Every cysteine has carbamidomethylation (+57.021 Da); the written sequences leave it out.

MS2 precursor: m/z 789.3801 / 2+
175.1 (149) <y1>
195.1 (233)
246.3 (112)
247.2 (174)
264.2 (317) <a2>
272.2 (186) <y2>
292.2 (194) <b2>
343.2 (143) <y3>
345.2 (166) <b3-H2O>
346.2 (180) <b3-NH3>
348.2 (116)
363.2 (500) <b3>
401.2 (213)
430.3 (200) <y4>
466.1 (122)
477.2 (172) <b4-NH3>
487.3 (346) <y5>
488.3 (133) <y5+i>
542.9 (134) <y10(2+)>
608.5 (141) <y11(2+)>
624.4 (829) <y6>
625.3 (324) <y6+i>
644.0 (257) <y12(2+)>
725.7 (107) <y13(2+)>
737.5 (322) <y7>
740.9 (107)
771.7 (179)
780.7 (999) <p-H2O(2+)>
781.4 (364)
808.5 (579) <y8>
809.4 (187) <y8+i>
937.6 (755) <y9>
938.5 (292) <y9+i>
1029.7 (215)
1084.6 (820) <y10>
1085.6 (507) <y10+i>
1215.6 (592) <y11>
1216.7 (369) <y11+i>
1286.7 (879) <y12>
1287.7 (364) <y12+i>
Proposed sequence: QYAMFEAIHGSAPR
Probability correct: 0.99
Modified residues: none; Formula: C70H104N20O20S; Calculated monoisotopic mass: 1576.7456 Da; Precursor error: +0.0 ppm; Share of listed intensity explained: 86%; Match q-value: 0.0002; Stretches of unproven order: none

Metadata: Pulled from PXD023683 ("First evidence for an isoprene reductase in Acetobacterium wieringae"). Conditions of this sample: organism: enrichment culture (Acetobacterium wieringae and Comamonas sp.); material: cells; medium: H2/bicarbonate minimal medium; treatment: isoprene; time: 10 days. Enzymatic digestion was performed using trypsin. Spectra were acquired by HCD fragmentation; the instrument was Orbitrap Fusion Lumos. The fragment scans are low resolution (about ±0.5 m/z).